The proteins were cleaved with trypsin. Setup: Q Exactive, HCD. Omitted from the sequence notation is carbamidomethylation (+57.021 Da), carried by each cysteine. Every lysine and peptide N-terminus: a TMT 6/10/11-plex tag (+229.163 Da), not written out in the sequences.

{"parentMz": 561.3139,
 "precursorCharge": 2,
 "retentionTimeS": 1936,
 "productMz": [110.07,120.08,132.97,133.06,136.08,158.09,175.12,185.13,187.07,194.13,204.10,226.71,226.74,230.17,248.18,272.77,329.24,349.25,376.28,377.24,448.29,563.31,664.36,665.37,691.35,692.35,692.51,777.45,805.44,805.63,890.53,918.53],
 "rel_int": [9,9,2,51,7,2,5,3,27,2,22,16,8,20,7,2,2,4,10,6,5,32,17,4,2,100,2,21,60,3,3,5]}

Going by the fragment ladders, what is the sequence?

Taking the precursor at m/z 561.3139 with its charge of 2+, we get a neutral mass of 1120.613 Da.

Reading the b ions from the N-terminus, with a proton (1.007) as the start:
b1 377.24: +376.23 = F with the terminal +229.16
b2 448.29: +71.05 = A
b3 563.31: +115.02 = D
b4 692.35: +129.04 = E
b5 805.44: +113.09 = L/I
b6 918.53: +113.09 = L/I
The last b ion falls 185.08 short of MH+ minus water, which corresponds to a gap (could be A + N, or G + Q, in either order)

So far the sequence reads FADELL(185.08 Da), with masses in place of the unread parts. L is written for L/I.

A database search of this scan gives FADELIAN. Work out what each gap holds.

185.08: AN, 185.080 by calculation
Calculated mass 1120.597 Da; observed 1120.613 Da.

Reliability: very strong
Fragment ions:
| m/z | ion |
|---|---|
| 133.06 | y1 |
| 204.10 | y2 |
| 377.24 | b1 |
| 448.29 | b2 |
| 563.31 | b3 |
| 692.35 | b4 |
| 805.44 | b5 |
| 918.53 | b6 |
| 187.07 | y2-NH3 |
| 349.25 | a1 |
| 664.36 | a4 |
| 777.45 | a5 |
| 890.53 | a6 |
| 185.13 | int(IA) |
| 120.08 | F immonium |
| 230.17 | cleaved tag |
| 665.37 | a4 isotope |